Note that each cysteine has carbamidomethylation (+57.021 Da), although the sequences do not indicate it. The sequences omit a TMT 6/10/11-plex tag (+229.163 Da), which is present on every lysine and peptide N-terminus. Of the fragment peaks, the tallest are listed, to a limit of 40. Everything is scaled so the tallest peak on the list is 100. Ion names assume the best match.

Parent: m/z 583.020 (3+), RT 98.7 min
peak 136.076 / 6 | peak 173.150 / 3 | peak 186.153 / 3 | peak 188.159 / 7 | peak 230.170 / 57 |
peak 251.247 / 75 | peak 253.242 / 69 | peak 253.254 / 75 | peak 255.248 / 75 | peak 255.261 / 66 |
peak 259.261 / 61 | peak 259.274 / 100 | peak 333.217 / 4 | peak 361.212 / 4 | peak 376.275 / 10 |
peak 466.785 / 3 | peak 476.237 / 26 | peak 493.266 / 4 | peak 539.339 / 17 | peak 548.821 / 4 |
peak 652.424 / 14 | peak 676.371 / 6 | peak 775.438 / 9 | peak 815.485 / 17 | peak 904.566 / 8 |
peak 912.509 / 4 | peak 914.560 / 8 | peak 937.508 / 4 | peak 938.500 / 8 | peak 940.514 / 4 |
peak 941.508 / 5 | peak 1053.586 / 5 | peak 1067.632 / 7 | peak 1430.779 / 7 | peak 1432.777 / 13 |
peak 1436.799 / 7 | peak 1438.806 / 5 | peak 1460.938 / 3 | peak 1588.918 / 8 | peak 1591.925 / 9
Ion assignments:
376.28 y1 +K
539.34 y2 +Y
652.42 y3 +L
815.49 y4 +Y
914.56 y5 +V
361.21 b1 +M
476.24 b2 +D
466.79 b4++ +KV
333.22 a1
136.08 imm. Y
230.17 intact tag
Proposed peptide: MDKVYLYK, probable
Modifications: only the fixed ones
Molecular formula: C74[13C]12H138N13[15N]3O19S
Calculated mass: 1746.0358 Da
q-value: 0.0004
Source protein: Vitellogenin (MGAL_10B083961, A0A8B6F3S5)
Position in protein: 72-79
Protein's organism: Mytilus galloprovincialis
Neutral mass: 1746.038 Da
Order not fixed by the main ion series: none

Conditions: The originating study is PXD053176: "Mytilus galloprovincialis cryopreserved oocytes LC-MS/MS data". The sample analysed here came from Mytilus galloprovincialis. Protease for the digest: trypsin. Recorded on LTQ Orbitrap Elite.